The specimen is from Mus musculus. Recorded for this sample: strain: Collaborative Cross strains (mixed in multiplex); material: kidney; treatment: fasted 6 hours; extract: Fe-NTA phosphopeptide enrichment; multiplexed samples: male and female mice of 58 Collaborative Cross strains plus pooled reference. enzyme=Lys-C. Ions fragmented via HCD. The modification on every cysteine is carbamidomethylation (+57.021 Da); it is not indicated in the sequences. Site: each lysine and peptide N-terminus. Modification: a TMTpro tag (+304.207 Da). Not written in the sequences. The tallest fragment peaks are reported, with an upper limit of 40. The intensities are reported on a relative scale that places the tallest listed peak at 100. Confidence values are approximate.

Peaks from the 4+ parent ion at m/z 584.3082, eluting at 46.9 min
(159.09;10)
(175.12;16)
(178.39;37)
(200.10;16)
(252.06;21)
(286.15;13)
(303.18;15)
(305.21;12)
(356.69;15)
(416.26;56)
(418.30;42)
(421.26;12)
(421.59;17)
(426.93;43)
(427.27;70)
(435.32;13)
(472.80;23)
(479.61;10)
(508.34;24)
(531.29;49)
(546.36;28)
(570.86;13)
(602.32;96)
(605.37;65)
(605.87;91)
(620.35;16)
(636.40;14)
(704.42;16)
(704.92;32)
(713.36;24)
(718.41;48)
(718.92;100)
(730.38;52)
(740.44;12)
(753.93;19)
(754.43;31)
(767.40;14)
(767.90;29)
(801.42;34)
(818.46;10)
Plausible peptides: {"LQLERPVS(+79.97)PEAQADLQR": 0.99}
Modifications: phosphorylation on S8
Molecular formula: C91[13C]7H166N27[15N]2O34P
Error: -1.2 ppm
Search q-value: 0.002
Organism: Mus musculus
Termini: one end was not made by the enzyme
Fragment matches: 175.12 = y1+, 303.18 = y2+, 416.26 = y3+, 531.29 = y4+, 602.32 = y5+, 730.38 = y6+, 801.42 = y7+, 418.30 = b1+, 546.36 = b2+, 472.80 = b5++, 570.86 = b7++, 767.40 = b10++, 286.15 = y2-NH3+, 713.36 = y6-NH3+, 356.69 = y6-H2O++, 605.37 = b8-H3PO4++, 718.41 = b10-H3PO4++, 753.93 = b11-H3PO4++, 200.10 = int(AQ), 305.21 = intact tag, 605.87 = b8-H3PO4++ isotope, 754.43 = b11-H3PO4++ isotope